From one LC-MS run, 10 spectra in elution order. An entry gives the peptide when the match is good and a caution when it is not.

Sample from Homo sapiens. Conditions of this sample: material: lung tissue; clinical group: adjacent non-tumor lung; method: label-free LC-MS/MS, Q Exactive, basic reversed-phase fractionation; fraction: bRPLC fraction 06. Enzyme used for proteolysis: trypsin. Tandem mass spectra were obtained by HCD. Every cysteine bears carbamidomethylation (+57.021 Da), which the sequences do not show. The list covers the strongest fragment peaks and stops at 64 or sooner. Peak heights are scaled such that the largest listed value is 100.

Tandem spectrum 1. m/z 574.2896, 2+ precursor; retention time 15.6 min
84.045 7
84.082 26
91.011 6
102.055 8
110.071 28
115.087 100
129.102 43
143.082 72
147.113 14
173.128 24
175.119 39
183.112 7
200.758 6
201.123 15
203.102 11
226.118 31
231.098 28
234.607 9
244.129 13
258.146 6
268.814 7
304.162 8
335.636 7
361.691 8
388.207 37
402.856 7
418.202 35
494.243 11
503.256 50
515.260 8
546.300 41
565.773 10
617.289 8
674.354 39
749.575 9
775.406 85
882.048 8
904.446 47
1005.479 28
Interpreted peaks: 84.045 immonium E-H2O, 84.082 immonium K-NH3, 102.055 immonium E, 115.087 a1, 143.082 b1, 175.119 y1, 203.102 int. TE-CO, 226.118 b2-H2O, 231.098 int. TE, 244.129 b2, 304.162 y2, 388.207 y6 2+, 418.202 y3, 494.243 y8-H2O 2+, 503.256 y8 2+, 546.300 y4, 565.773 parent-NH3 2+, 674.354 y5, 775.406 y6, 904.446 y7
Candidate peptides:
#1 [+43.0058]-VTETQKNER [firm]
Calculated monoisotopic mass: 1146.5629 Da | Precursor error: +1.5 ppm | Protein: Radixin (RDX, P35241) | Location: 515-523

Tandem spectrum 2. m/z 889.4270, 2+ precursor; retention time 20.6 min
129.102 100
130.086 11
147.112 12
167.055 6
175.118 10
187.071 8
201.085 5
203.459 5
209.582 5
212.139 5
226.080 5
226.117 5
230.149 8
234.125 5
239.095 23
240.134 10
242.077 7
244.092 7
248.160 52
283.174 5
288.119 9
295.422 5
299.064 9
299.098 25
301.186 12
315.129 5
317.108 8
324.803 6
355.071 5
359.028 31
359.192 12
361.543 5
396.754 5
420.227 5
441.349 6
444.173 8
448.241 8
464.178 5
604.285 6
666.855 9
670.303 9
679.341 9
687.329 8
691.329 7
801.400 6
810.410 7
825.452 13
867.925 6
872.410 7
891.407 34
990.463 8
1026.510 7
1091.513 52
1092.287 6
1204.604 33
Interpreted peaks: 129.102 y1-H2O, 130.086 y1-NH3, 147.112 y1, 187.071 int. GE, 201.085 int. AE, 226.080 int. EN-H2O, 230.149 y2-H2O, 242.077 b2-H2O, 244.092 int. EN, 248.160 y2, 288.119 int. TGE, 299.098 b3-H2O, 315.129 int. AEN, 317.108 b3, 359.192 y3-H2O, 444.173 int. AENE, 448.241 y4, 666.855 y12 2+, 670.303 b6-NH3, 687.329 b6, 691.329 y6, 801.400 y15-H2O 2+, 810.410 y15 2+, 891.407 y8, 990.463 y9, 1091.513 y10, 1204.604 y11
Candidate peptides:
#1 [+43.0058]-DTGEKLTVAENEAETK [firm]
Calculated monoisotopic mass: 1776.8378 Da | Precursor error: +1.0 ppm | Protein: Bifunctional glutamate/proline--tRNA ligase (EPRS1, P07814) | Location: 1385-1400

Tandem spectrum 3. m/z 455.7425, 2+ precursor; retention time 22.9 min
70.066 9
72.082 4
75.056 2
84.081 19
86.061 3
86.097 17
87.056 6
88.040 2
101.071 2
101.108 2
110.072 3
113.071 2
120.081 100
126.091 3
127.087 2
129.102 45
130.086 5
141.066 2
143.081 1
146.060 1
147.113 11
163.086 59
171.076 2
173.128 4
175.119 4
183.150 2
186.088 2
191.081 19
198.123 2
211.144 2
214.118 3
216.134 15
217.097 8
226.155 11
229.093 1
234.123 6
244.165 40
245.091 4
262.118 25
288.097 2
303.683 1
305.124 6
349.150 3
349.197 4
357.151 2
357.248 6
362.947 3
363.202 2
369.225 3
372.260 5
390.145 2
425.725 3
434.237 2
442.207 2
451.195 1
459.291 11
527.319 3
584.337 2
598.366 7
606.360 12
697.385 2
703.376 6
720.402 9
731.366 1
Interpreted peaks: 70.066 immonium P, 84.081 immonium K-NH3, 87.056 immonium N, 101.108 immonium K, 120.081 immonium F, 129.102 y1-H2O, 130.086 y1-NH3, 147.113 y1, 163.086 a1, 191.081 b1, 198.123 int. SK-H2O, 216.134 int. SK, 226.155 y2-H2O, 234.123 int. NF-CO, 244.165 y2, 262.118 int. NF, 288.097 b2-NH3, 303.683 y5 2+, 305.124 b2, 349.150 int. NFS, 363.202 int. FSK, 372.260 y3, 459.291 y4, 606.360 y5, 703.376 y6-NH3, 720.402 y6
Candidate peptides:
#1 [+43.0058]-FNFSKPK [firm]
Calculated monoisotopic mass: 909.4709 Da | Precursor error: -0.4 ppm | Protein: Neuroblast differentiation-associated protein AHNAK (AHNAK, Q09666) | Location: 5717-5723

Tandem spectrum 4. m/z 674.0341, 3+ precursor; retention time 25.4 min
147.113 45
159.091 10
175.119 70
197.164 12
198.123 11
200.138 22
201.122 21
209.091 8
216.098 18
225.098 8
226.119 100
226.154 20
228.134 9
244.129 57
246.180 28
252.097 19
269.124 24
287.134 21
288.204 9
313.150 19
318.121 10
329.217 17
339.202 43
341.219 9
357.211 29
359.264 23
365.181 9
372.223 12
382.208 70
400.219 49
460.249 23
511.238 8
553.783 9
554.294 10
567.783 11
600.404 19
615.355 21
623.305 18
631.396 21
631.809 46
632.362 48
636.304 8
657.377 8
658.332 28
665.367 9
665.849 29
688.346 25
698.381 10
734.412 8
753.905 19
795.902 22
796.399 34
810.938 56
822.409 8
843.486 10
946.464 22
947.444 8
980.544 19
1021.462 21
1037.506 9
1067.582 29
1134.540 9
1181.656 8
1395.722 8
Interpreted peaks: 147.113 y1, 246.180 y2, 269.124 b2-H2O, 287.134 b2, 313.150 int. PQS, 339.202 int. LPQ, 341.219 int. QLV, 359.264 y3, 372.223 a3, 382.208 b3-H2O, 400.219 b3, 554.294 int. PQSQL, 600.404 y5, 698.381 y12 2+, 753.905 y13-NH3 2+, 810.938 y14 2+, 822.409 b7-H2O, 843.486 y7, 980.544 y8, 1067.582 y9
Candidate peptides:
#1 [+43.0058]-DKLPQSQLSHQDLQLVK [firm]
Calculated monoisotopic mass: 2019.0749 Da | Precursor error: +2.8 ppm | Protein: Ribosomal protein S6 kinase alpha-1 (RPS6KA1, Q15418) | Location: 679-695

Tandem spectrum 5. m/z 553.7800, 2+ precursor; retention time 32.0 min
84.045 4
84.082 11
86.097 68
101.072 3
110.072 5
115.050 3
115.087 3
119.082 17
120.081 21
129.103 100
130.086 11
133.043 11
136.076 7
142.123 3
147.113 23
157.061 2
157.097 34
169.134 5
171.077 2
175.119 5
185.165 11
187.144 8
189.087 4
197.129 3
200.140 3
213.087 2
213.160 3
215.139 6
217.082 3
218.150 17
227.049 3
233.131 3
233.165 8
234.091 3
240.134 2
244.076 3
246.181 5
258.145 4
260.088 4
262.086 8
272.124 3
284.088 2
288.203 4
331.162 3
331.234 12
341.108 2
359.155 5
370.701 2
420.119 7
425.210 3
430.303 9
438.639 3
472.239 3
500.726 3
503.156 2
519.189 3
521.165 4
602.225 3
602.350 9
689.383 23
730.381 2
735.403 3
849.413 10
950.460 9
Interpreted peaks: 84.082 immonium K-NH3, 86.097 immonium L/I, 129.103 a1, 130.086 y1-NH3, 133.043 immonium C(cam), 147.113 y1, 157.097 b1, 185.165 int. VL-CO, 200.140 y2-H2O, 213.160 int. VL, 218.150 y2, 234.091 int. TC-CO, 240.134 b2-H2O, 244.076 int. TC-H2O, 258.145 b2, 260.088 int. SGD, 262.086 int. TC, 272.124 int. GDV, 331.234 y3, 359.155 int. SGDV, 420.119 int. CSGD, 425.210 y8 2+, 430.303 y4, 602.350 y6, 689.383 y7, 849.413 y8, 950.460 y9
Candidate peptides:
#1 [+43.0058]-ITCSGDVLAK [firm]
Calculated monoisotopic mass: 1105.5438 Da | Precursor error: +1.5 ppm | Protein: Immunoglobulin lambda variable 3-27 (IGLV3-27, P01718) | Location: 39-48

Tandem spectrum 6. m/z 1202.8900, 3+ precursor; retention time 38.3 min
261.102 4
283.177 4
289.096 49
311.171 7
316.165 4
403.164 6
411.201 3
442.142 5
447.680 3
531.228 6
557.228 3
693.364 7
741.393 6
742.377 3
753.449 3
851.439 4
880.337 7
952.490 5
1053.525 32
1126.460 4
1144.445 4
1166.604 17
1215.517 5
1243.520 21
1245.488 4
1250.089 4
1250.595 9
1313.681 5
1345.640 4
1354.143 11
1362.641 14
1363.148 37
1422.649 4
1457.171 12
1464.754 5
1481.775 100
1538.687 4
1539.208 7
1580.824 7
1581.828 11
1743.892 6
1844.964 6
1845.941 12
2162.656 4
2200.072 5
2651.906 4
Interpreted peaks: 261.102 a3, 289.096 b3, 316.165 int. PAF, 403.164 int. CLE, 411.201 int. PQGQ, 531.228 b5, 693.364 y5, 741.393 y13 2+, 851.439 y7, 952.490 y8, 1053.525 y9, 1166.604 y10, 1250.089 y22 2+, 1250.595 y22 2+ isotope, 1313.681 y11, 1354.143 y24-NH3 2+, 1362.641 y24 2+, 1363.148 y24 2+ isotope, 1457.171 b27 2+, 1464.754 y13-NH3, 1481.775 y13, 1580.824 y14, 1581.828 y14 isotope, 1743.892 y15, 1844.964 y16
Candidate peptides:
#1 AGCLEYSTPQGQDCGHTYVPAFITTSAFNKER via the M+1 peak [fair]
#2 AGCLEYSTPQ[+0.9840]GQDCGHTYVPAFITTSAFNKER [speculative]
Protein: Somatomedin-B and thrombospondin type-1 domain-containing protein (SBSPON, Q8IVN8) | Location: 119-150

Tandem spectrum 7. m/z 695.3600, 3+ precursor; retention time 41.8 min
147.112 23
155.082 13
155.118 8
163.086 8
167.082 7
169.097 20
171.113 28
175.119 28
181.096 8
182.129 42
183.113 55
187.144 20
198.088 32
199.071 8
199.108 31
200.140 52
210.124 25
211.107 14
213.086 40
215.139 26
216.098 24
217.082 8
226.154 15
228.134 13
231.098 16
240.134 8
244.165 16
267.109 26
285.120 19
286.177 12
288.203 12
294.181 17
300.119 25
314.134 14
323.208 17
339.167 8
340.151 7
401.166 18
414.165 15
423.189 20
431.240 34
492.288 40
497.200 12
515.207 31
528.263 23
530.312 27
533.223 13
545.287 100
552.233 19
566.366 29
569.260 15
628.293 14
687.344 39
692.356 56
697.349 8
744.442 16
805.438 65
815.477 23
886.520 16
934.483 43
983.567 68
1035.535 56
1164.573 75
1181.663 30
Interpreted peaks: 147.112 y1, 198.088 b2-H2O, 216.098 b2, 240.134 int. PAA, 285.120 b3-H2O, 286.177 int. TLA, 294.181 y2, 314.134 int. DPT, 414.165 b4-H2O, 431.240 y3, 492.288 y9 2+, 515.207 b5-H2O, 530.312 y4, 533.223 b5, 628.293 b6-H2O, 744.442 y6, 815.477 y7, 886.520 y8, 983.567 y9, 1181.663 y11
Candidate peptides:
#1 [+43.0058]-ATSETLAADPTPAATIVHFK [firm]
Calculated monoisotopic mass: 2083.0586 Da | Precursor error: -0.2 ppm | Protein: Tensin-1 (TNS1, Q9HBL0) | Location: 1725-1744

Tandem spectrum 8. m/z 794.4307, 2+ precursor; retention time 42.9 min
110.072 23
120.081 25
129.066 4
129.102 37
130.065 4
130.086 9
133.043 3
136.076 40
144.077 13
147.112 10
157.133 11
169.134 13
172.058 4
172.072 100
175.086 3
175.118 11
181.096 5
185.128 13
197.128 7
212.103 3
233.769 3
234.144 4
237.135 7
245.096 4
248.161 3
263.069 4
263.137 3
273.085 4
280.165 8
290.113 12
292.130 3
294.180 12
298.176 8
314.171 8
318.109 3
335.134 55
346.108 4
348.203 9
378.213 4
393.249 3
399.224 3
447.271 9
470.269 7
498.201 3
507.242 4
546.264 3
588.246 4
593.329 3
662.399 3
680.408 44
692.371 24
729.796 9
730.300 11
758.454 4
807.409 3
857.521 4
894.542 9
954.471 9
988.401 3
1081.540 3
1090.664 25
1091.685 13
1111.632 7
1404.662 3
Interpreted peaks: 110.072 immonium H, 129.102 y1-H2O, 130.086 y1-NH3, 136.076 immonium Y, 144.077 a1, 147.112 y1, 169.134 int. PV-CO, 172.072 b1, 197.128 int. PV, 234.144 y2, 237.135 int. HV, 280.165 int. PVT-H2O, 298.176 int. PVT, 318.109 b2-NH3, 335.134 b2, 348.203 int. PLH, 447.271 int. PLHV, 470.269 y4, 498.201 b3, 662.399 y6-H2O, 680.408 y6, 894.542 y8, 1090.664 y10
Candidate peptides:
#1 [+43.0058]-QYYPVTIPLHVSK [firm]
Calculated monoisotopic mass: 1586.8457 Da | Precursor error: +0.7 ppm | Protein: Raftlin (RFTN1, Q14699) | Location: 294-306

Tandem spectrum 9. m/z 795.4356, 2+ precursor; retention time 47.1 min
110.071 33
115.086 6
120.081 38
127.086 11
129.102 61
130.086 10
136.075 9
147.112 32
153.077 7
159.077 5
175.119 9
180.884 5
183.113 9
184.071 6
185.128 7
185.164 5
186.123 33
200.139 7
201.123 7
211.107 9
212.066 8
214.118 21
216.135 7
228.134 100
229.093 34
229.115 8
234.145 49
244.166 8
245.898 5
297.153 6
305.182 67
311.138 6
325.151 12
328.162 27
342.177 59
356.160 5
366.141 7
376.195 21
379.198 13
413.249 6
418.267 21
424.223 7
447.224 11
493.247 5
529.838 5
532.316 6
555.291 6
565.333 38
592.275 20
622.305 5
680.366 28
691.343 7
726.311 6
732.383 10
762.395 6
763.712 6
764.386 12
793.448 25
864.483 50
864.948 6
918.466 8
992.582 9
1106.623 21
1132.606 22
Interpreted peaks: 120.081 immonium F, 129.102 y1-H2O, 130.086 y1-NH3, 147.112 y1, 159.077 int. AS, 185.128 int. AL, 186.123 int. NV-CO, 200.139 a2, 211.107 b2-NH3, 214.118 int. NV, 216.135 y2-H2O, 228.134 b2, 229.093 int. NN, 234.145 y2, 305.182 y3, 325.151 b3-NH3, 328.162 int. NNV, 342.177 b3, 418.267 y4, 424.223 b4-NH3, 447.224 int. ALDF, 555.291 b5, 565.333 y5, 680.366 y6, 793.448 y7, 864.483 y8, 1132.606 y10-NH3
Candidate peptides:
#1 INNVNK[+43.0058]ALDFIASK [firm]
Calculated monoisotopic mass: 1588.8573 Da | Precursor error: -0.4 ppm | Protein: Alpha-actinin-4 (ACTN4, O43707) | Location: 109-122

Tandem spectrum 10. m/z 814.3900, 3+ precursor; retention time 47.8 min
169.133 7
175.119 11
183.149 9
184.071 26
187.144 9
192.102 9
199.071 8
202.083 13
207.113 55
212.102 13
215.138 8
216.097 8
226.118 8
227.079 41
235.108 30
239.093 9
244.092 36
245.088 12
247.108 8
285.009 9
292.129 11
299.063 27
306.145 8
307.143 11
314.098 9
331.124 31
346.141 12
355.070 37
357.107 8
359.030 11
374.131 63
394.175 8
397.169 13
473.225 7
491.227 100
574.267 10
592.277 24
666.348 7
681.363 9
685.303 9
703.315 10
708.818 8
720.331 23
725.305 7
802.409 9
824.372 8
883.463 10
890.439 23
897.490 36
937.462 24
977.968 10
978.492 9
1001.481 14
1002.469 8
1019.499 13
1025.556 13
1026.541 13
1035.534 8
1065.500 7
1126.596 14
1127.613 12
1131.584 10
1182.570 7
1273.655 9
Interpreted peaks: 227.079 b2-H2O, 245.088 b2, 307.143 y2, 346.141 a3, 357.107 b3-NH3, 374.131 b3, 394.175 y3, 491.227 y4, 574.267 y5-H2O, 592.277 y5, 703.315 y6-NH3, 720.331 y6, 890.439 y8, 977.968 y18 2+, 1001.481 y9-NH3, 1131.584 y10
Candidate peptides:
#1 [+43.0058]-SNELGDVGVHCVLQGLQTPSCK [good]
Calculated monoisotopic mass: 2440.1475 Da | Precursor error: +0.3 ppm | Protein: Ribonuclease inhibitor (RNH1, P13489) | Location: 65-86